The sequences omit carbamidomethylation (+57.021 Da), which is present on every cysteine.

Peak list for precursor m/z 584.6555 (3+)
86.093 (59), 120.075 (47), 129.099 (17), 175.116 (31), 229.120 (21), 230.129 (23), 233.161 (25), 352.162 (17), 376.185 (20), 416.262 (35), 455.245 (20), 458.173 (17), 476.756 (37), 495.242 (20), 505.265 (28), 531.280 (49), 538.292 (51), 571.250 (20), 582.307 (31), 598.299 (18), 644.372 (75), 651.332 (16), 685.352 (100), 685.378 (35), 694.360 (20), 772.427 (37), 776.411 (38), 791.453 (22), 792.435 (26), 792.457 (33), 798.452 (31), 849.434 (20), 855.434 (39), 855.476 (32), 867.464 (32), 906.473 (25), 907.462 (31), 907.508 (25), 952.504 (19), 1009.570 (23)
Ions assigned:
- 175.116: y1
- 416.262: y4
- 531.280: y5
- 644.372: y6
- 685.378: y14^2
- 772.427: y7
- 792.435: y16^2
- 849.434: b10-H2O
- 867.464: b10
Best candidate: APTLPGSAATLQLDGLAR (prob. 90%)
Modified residues: none
Precursor mass error: -7.5 ppm
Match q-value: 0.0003
Protein match: Mediator of RNA polymerase II transcription subunit 16 (MED16, Q9Y2X0)
Precursor neutral mass: 1750.945 Da

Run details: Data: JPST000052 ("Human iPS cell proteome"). The sample was prepared from Homo sapiens. Conditions of this sample: strain: 201B7 (induced pluripotent stem cell line); material: cells. Digest: trypsin. Analysis was carried out on TripleTOF 5600.